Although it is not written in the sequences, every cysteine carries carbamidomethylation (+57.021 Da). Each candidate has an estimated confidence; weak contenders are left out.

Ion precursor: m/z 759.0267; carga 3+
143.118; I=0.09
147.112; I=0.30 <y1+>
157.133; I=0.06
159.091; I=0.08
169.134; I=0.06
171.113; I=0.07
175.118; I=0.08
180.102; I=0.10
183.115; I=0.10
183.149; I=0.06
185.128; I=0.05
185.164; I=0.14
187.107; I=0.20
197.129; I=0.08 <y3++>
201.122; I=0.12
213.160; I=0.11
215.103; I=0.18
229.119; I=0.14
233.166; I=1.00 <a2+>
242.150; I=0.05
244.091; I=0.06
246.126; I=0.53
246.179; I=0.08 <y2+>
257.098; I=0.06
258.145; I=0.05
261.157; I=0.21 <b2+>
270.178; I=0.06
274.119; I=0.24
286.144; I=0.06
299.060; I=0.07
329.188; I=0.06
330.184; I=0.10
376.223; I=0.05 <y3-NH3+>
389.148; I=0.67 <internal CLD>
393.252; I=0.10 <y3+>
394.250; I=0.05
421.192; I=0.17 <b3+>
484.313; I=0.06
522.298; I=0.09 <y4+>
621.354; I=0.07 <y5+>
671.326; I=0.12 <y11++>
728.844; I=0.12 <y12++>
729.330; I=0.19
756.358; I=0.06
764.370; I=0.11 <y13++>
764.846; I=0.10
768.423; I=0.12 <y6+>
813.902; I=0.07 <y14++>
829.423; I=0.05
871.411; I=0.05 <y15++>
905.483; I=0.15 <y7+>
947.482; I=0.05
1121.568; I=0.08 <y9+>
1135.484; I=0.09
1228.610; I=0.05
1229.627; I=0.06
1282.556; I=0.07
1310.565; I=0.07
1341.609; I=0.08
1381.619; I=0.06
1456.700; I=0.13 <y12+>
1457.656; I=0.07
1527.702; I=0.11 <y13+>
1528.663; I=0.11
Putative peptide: FICLDVAN[+0.9840]GYSEHFVEFVK
Chance of being right: 0.98
Mods: deamidation on N8
Formula: C106H151N23O31S
Precursor mass error: -3.7 ppm
Backbone bonds with an ion: 15 of 18
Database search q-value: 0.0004
Organism: Homo sapiens
Order not fixed by the main ion series: F1-I2, G9-Y10, S11-E12

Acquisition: The sample material stems from Homo sapiens. Sample conditions: material: spermatozoa; clinical group: healthy normozoospermic fertile. Proteins were subjected to digestion with trypsin. Acquisition instrument: Q Exactive HF.